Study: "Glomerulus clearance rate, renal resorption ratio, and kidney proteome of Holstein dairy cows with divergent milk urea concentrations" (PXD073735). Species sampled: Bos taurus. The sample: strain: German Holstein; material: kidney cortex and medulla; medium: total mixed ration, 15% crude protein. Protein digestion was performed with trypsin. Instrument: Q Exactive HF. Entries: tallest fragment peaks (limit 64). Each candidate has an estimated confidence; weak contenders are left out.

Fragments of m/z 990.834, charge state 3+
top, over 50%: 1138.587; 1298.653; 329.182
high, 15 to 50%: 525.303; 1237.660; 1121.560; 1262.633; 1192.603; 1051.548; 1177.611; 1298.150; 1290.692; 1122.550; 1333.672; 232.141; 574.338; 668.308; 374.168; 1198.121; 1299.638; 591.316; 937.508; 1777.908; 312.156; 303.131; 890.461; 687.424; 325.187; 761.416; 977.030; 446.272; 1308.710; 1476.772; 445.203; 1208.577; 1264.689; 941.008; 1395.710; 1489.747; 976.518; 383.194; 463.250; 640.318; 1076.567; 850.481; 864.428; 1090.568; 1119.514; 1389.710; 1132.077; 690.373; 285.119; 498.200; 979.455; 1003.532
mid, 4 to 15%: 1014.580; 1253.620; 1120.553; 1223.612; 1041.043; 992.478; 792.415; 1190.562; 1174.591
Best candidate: TVQPVPMGPDGLPVDASAVSNSYIQTLGR picked at isotope +1 [60%]
Precursor neutral mass: 2969.480 Da (M+1 peak)
Explained peaks: 232.141 -> y2 +GR | 446.272 -> y4 +TL | 574.338 -> y5 +Q | 687.424 -> y6 +I | 850.481 -> y7 +Y | 937.508 -> y8 +S | 1051.548 -> y9 +N | 1138.587 -> y10 +S | 1237.660 -> y11 +V | 1308.710 -> y12 +A | 1395.710 -> y13 +S | 1777.908 -> y17 | 1174.591 -> y23(2+) | 329.182 -> b3 +TVQ | 525.303 -> b5 +PV | 1192.603 -> b12 | 1121.560 -> y10-NH3 | 1290.692 -> y12-H2O | 312.156 -> b3-NH3 | 792.415 -> b8-H2O | 325.187 -> internal-VQP | 383.194 -> internal-PDGL | 498.200 -> internal-PMGPD